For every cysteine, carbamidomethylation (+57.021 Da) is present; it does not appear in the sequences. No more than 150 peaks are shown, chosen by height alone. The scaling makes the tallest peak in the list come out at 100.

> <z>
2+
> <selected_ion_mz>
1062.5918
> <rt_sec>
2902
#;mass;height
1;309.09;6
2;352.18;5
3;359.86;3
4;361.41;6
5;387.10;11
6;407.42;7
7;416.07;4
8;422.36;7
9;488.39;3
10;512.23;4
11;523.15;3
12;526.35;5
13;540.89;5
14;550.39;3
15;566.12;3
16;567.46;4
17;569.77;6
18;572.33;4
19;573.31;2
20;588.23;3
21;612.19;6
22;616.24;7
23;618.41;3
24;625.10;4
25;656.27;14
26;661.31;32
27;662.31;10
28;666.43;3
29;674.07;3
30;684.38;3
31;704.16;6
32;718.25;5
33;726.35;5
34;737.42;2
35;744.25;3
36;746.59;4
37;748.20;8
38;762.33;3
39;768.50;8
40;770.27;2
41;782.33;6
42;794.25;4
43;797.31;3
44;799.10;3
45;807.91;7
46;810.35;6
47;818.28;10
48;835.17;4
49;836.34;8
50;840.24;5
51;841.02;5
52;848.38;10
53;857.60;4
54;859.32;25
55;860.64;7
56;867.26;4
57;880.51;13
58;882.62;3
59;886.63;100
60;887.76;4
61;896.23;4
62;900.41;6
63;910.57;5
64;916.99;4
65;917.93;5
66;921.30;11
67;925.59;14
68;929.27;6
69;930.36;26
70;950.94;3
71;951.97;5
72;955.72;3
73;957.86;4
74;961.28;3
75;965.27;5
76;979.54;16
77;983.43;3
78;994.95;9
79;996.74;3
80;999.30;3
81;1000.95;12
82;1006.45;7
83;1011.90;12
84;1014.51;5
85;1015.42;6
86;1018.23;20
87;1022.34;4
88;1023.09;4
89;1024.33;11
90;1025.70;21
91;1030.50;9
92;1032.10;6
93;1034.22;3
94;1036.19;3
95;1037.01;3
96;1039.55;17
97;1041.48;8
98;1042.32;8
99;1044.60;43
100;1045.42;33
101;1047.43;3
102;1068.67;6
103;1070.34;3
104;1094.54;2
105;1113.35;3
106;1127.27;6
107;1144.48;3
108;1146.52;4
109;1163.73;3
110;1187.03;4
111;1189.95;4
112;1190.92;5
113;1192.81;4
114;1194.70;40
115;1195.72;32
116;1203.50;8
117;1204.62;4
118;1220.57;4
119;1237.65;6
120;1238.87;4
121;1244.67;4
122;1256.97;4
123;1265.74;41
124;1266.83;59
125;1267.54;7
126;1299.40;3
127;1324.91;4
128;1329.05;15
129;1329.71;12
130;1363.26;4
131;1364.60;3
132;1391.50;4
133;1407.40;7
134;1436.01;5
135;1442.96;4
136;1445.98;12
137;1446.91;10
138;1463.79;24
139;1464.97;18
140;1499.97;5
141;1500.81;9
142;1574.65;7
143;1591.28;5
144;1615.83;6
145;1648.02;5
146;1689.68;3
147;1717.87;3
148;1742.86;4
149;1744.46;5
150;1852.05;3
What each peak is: 661.31 y7, 762.33 y8 +T, 859.32 y9 +P, 930.36 y10 +A, 880.51 b8, 979.54 b9 +V, 1194.70 b11 +SK, 1265.74 b12 +A, 1463.79 b14 +PT, 1648.02 b16 +PS, 925.59 b18^2 +SD, 1018.23 b20^2 +GQ, 744.25 y8-18, 1041.48 y11-17, 1717.87 b17-17, 662.31 y7+i, 1195.72 b11+i, 1464.97 b14+i
First choice: LLRPAMVVVSKAPTPSSDGQA (99%)
Modified residues: none
Molecular formula: C92H158N26O29S
Precursor mass error: +13.3 ppm
Explained intensity: 26%
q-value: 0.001
Precursor neutral mass: 2123.169 Da
Order not shown by the fragments: L1-V8, S10-K11, P15-S16, S17-D18, G19-Q20

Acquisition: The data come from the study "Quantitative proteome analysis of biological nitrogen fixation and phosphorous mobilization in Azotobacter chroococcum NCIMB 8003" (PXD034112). Sample conditions: organism: Azotobacter chroococcum; strain: NCIMB 8003; material: cells. Enzymatic digestion was performed using trypsin. Spectra were recorded on Orbitrap Fusion using CID fragmentation. Fragment tolerance: 0.5 m/z.